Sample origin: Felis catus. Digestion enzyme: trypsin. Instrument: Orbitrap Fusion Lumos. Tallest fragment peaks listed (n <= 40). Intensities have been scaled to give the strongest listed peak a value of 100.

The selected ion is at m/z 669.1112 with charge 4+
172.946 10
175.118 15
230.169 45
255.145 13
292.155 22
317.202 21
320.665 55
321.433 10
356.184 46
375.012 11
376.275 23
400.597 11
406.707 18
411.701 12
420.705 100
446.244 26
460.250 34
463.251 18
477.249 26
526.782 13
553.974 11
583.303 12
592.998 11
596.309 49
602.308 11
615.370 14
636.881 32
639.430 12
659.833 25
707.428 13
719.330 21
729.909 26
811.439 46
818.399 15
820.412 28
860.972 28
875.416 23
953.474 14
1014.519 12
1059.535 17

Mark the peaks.
175.118 [y1]; 460.250 [y4]; 719.330 [y7]; 818.399 [y8]; 1014.519 [y10]; 729.909 [y12++]; 811.439 [y13++]; 860.972 [y14++]; 446.244 [b2]; 583.303 [b3]; 292.155 [b3++]; 320.665 [b4++]; 356.184 [b5++]; 420.705 [b6++]; 477.249 [b7++]; 526.782 [b8++]; 553.974 [b11+++]; 255.145 [y2-NH3]; 411.701 [b6-H2O++]; 707.428 [int(VYK[+229.1629]S)]; 230.169 [tag ion]

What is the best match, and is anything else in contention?
[+229.1629]-TDHGAEIVYK[+229.1629]SPVVSGDTSPR
Chance of being right: 99%

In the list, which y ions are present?
y1, y4, y7, y8, y10, y12, y13 and y14.

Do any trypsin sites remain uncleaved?
1 in total, after K10.

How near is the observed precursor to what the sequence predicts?
Using the theoretical m/z of 669.1117, one obtains an error of -0.7 ppm.